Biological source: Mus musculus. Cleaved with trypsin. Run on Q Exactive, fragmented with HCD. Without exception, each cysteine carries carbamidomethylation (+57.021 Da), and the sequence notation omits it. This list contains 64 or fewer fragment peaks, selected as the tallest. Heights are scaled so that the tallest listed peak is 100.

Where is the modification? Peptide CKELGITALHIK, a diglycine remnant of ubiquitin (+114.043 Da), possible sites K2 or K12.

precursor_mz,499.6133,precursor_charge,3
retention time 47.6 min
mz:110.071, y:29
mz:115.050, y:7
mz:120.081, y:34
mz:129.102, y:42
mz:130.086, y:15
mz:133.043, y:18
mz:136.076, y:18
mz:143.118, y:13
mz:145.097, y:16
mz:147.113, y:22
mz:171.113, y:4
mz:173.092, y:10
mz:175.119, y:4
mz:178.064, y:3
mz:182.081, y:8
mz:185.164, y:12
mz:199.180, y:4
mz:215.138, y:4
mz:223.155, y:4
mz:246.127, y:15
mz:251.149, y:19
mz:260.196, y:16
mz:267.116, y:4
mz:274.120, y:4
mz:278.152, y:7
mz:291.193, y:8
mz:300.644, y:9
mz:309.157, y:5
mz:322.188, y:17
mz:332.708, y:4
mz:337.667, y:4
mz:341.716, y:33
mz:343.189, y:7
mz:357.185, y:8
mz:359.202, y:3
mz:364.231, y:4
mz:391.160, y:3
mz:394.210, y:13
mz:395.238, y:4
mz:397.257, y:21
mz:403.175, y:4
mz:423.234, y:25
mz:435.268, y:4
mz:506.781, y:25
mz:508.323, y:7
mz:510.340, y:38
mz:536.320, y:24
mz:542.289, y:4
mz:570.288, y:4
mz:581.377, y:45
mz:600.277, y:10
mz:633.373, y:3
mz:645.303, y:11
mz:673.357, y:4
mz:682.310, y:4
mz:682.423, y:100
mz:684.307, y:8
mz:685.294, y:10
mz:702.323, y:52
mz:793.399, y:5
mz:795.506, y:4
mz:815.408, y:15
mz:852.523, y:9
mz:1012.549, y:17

There is a fit between y5 at 581.377, y6 at 682.423 and b5 at 702.323 and K2, and none between y5 at 581.377, y6 at 682.423 and b5 at 702.323 and K12. Position of the modification: K2. Written out: CK[+114.0429]ELGITALHIK.

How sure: 99%
Labelled peaks: 110.071 [imm(H)]; 129.102 [y1-H2O]; 130.086 [y1-NH3]; 133.043 [a1]; 143.118 [internal-LG-CO]; 145.097 [internal-TA-CO]; 147.113 [y1]; 171.113 [internal-LG]; 173.092 [internal-TA]; 215.138 [internal-IT]; 223.155 [internal-LH-CO]; 251.149 [internal-LH]; 260.196 [y2]; 291.193 [y5++]; 322.188 [internal-ALH]; 332.708 [y6-H2O++]; 341.716 [y6++]; 364.231 [internal-LHI]; 397.257 [y3]; 403.175 [b2]; 423.234 [internal-TALH]; 435.268 [internal-ALHI]; 510.340 [y4]; 542.289 [internal-K[+114.0429]ELG]; 581.377 [y5]; 645.303 [b4]; 682.423 [y6]; 684.307 [b5-H2O]; 685.294 [b5-NH3]; 702.323 [b5]; 795.506 [y7]; 815.408 [b6]; 852.523 [y8]